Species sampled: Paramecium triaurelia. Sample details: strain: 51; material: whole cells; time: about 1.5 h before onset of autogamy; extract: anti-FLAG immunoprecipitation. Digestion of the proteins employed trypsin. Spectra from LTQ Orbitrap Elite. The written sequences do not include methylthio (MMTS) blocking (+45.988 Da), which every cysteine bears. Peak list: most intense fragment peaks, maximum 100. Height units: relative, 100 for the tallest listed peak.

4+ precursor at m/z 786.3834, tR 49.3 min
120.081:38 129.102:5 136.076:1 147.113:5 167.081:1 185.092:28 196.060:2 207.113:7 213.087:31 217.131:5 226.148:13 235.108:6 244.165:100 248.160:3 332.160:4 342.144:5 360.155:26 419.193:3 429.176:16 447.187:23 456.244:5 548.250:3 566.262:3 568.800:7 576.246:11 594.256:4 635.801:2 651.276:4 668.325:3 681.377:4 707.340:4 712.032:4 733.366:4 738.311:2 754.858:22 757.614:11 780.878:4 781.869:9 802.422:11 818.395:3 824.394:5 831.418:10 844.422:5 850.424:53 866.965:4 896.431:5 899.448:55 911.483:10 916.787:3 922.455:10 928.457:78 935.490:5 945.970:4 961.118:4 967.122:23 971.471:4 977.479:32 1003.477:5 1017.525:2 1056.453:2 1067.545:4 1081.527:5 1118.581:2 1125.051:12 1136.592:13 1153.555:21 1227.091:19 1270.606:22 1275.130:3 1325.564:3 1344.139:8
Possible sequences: {"DPFSFGSGVDTYHKDQPKPQPETKPDPK": 0.99}
Chemical formula: C141H208N36O46
Monoisotopic mass: 3141.5043 Da
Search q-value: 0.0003
Source protein: Uncharacterized protein (POCTA_138.1.T0090058, A0A8S1SCR8)
Position in protein: 2402-2429
Order not shown by the fragments: D1-P2, G8-D10, T11-Y12, K14-Q16, P17-K18, P19-Q20, P21-K24, P25-D26
Peak identities:
| m/z | ion |
|---|---|
| 244.165 | y2 |
| 928.457 | y25^3 |
| 899.448 | y24^3 |
| 850.424 | y23^3 |
| 120.081 | Imm-F |
| 977.479 | y26^3 |
| 213.087 | b2 |
| 185.092 | a2 |
| 360.155 | b3 |
| 967.122 | b26^3 |
| 447.187 | b4 |
| 429.176 | b4-H2O |
| 1136.592 | y10 |
| 576.246 | b5-H2O |
| 831.418 | y22^3 |
| 911.483 | y8 |
| 1344.139 | b24^2 |
| 568.800 | y10^2 |
| 207.113 | int. FS-CO |
| 235.108 | int. FS |
| 896.431 | b24^3 |
| 147.113 | y1 |
| 935.490 | y16^2 |
| 129.102 | y1-H2O |
| 342.144 | b3-H2O |
| 456.244 | y4 |
| 594.256 | b5 |
| 651.276 | b6 |
| 332.160 | a3 |
| 733.366 | y26^4 |
| 712.032 | y18^3 |
| 681.377 | y12^2 |
| 866.965 | y15^2 |
| 1067.545 | y18^2 |
| 668.325 | int. PETKPD |
| 1275.130 | y23^2 |
| 566.262 | a5 |
| 419.193 | a4 |
| 1118.581 | y10-H2O |
| 738.311 | b7 |
| 136.076 | Imm-Y |